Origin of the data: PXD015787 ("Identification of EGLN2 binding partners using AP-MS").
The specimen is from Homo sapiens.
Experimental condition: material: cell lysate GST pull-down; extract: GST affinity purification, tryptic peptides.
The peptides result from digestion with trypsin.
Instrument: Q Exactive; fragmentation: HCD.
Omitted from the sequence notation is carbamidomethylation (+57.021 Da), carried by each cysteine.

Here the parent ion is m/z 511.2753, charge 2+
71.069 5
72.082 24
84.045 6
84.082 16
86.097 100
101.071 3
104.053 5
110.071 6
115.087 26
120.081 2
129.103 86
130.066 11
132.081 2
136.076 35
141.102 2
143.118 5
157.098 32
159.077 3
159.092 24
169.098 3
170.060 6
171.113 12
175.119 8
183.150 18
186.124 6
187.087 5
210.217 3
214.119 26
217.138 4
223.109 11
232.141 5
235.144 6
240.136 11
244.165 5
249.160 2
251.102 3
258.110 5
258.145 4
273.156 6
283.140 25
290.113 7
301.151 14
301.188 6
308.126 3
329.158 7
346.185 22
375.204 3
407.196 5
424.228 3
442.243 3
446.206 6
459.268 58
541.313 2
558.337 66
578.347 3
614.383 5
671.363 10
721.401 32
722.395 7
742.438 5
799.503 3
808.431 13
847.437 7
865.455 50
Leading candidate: (+43.01)-LGSYVINGR, 0.90
Chemical formula: C44H72N14O14; Theoretical neutral mass: 1020.5352 Da; Mass error: +0.8 ppm; From protein: Prolyl hydroxylase EGLN2 (EGLN2, Q96KS0); Protein's organism: Homo sapiens; Measured neutral mass: 1020.536 Da; Order not shown by the fragments: none
Ions assigned: y1 (175.119) | y2 (232.141) | y3 (346.185) | y4 (459.268) | y5 (558.337) | y6 (721.401) | y7 (808.431) | y8 (865.455) | b1 (157.098) | b2 (214.119) | b3 (301.151) | b8 (847.437) | y3-17 (329.158) | y4-17 (442.243) | y5-17 (541.313) | y8-18^2 (424.228) | b3-18 (283.140) | b4-18 (446.206) | a1 (129.103) | a2 (186.124) | a3 (273.156) | SY-28 internal (223.109) | SY internal (251.102) | GSY-18 internal (290.113) | GSY internal (308.126) | GSYV internal (407.196) | imm(V) (72.082) | imm(L/I) (86.097) | imm(Y) (136.076)